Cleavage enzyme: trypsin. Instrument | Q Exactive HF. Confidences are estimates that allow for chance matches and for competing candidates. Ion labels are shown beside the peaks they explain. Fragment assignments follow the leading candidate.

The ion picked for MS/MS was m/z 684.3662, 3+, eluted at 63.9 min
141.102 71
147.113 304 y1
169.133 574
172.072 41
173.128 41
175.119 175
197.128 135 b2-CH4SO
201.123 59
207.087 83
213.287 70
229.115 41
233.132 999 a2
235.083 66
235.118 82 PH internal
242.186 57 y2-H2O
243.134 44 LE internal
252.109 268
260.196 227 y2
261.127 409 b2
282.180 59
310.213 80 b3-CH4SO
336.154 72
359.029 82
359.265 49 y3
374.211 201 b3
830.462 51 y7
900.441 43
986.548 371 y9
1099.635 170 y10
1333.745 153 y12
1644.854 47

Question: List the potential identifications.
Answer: M[Oxidation]LLEQSPHLGVENVEVLK
Certainty: confident, 99%

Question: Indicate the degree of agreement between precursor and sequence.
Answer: By calculation the m/z is 684.3662, which means an error of -0.1 ppm.

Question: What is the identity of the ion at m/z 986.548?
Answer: The peak at m/z 986.548 is the ion y9, which here means the last 9 residues (GVENVEVLK), charge 1+.

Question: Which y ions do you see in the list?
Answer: y1, y2, y3, y7, y9, y10 and y12.

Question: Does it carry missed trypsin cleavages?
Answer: None present.